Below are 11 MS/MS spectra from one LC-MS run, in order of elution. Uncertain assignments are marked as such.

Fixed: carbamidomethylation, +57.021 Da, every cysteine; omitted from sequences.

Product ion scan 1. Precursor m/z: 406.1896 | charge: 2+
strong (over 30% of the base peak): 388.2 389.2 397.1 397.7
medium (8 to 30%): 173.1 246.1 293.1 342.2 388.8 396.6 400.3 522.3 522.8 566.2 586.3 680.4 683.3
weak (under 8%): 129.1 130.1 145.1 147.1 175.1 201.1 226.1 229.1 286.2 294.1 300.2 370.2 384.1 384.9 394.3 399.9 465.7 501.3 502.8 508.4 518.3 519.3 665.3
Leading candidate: MNGSQFK
Confidence: low
Peak assignments:
147.1	y1 +K
566.2	y5
680.4	y6 +N
246.1	b2 +MN
518.3	b5 +GSQ
665.3	b6 +F
129.1	y1-H2O
229.1	b2-NH3
286.2	b3-NH3
501.3	b5-NH3
397.1	precursor-H2O 2+

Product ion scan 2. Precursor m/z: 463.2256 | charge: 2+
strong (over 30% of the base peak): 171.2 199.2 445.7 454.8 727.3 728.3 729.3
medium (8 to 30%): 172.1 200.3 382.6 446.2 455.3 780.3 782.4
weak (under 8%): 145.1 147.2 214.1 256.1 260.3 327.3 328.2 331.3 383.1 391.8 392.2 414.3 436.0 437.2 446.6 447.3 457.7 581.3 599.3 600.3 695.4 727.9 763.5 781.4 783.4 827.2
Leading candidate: VVGAYCEK
Confidence: low
Peak assignments:
147.2	y1 +K
599.3	y4 +YCE
727.3	y6 +GA
199.2	b2 +VV
256.1	b3 +G
327.3	b4 +A
581.3	y4-H2O
171.2	a2

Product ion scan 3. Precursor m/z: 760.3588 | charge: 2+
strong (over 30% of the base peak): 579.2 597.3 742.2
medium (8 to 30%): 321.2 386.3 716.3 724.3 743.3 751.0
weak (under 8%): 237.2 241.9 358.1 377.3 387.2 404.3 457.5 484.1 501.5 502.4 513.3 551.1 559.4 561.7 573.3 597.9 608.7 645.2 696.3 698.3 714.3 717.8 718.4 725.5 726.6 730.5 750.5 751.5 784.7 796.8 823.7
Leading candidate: not identified

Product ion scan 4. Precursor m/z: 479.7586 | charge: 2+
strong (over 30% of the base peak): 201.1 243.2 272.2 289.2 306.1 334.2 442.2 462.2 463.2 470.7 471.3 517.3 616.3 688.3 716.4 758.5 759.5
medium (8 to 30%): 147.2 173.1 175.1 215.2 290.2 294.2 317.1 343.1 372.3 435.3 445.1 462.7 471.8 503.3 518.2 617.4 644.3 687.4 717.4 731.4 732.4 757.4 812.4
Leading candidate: AEAAVEQLK
Confidence: low
Peak assignments:
147.2	y1 +K
517.3	y4 +EQL
616.3	y5 +V
687.4	y6 +A
758.5	y7 +A
201.1	b2 +AE
272.2	b3 +A
343.1	b4 +A
442.2	b5 +V
812.4	b8 +EQL
435.3	y8-H2O 2+
173.1	a2
470.7	precursor-H2O 2+
518.2	y4 M+1
617.4	y5 M+1
759.5	y7 M+1

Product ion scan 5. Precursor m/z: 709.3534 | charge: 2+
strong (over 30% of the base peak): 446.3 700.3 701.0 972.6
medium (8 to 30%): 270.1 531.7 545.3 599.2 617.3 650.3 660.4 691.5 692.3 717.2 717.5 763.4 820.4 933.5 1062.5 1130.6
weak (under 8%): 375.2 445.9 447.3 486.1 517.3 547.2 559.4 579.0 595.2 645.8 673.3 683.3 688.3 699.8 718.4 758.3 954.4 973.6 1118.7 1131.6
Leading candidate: not identified

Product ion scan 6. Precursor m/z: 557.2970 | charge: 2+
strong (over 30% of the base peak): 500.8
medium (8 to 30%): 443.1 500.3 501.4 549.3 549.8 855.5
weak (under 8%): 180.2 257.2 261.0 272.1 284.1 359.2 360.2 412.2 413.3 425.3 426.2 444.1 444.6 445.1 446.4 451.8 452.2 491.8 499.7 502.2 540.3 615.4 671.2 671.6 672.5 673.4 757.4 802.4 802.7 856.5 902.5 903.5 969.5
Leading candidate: no reliable match

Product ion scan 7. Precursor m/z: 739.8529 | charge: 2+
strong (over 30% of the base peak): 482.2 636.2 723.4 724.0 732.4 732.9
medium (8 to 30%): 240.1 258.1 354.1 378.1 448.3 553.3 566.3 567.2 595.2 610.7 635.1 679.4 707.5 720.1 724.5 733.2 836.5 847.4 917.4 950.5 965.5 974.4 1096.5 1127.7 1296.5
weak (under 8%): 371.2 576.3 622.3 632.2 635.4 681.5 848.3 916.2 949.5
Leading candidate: not identified

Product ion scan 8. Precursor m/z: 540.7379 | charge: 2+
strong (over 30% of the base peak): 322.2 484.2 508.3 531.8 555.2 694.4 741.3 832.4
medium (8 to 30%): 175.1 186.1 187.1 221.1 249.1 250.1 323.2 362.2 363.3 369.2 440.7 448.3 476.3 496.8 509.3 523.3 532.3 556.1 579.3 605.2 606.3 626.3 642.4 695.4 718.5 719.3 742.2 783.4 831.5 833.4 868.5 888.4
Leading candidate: EAGEDAWFR
Confidence: high
Calculated monoisotopic mass: 1079.4672 Da
Precursor error: -5.5 ppm
Intensity explained: 57%
Bonds covered: 7 of 8
Peak assignments:
175.1	y1 +R
322.2	y2 +F
508.3	y3 +W
579.3	y4 +A
694.4	y5 +D
440.7	y7 2+ +GE
476.3	y8 2+ +A
369.2	b4-H2O
484.2	b5-H2O
555.2	b6-H2O
741.3	b7-H2O
888.4	b8-H2O
531.8	precursor-H2O 2+
509.3	y3 M+1
556.1	b6-H2O M+1
695.4	y5 M+1
742.2	b7-H2O M+1

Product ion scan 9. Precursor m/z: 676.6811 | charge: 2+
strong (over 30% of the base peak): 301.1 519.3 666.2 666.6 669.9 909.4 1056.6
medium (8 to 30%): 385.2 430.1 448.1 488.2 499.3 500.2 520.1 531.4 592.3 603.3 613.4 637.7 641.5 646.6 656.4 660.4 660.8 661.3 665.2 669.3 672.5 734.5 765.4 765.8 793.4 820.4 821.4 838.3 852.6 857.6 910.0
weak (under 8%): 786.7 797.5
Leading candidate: no peptide assigned

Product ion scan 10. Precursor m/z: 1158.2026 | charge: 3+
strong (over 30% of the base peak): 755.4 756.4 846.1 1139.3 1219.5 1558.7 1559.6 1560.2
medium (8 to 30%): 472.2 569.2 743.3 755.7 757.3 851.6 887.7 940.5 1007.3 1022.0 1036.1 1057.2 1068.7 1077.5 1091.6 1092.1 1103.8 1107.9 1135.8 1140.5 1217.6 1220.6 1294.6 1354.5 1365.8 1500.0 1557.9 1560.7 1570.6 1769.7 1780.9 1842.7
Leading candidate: none found

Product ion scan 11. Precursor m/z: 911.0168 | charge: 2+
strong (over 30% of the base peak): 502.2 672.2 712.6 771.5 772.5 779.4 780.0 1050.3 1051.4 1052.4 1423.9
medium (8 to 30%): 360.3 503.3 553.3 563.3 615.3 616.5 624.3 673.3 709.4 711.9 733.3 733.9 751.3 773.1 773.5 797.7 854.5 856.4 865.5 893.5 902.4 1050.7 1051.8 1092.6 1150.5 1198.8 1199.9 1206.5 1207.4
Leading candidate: none found

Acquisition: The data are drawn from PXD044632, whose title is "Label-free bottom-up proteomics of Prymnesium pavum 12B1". The specimen is from Prymnesium parvum. Protease used: trypsin. Fragmentation was carried out by CID, with Orbitrap Fusion as the instrument. Fragment masses are of low resolution, good to about 0.5 m/z.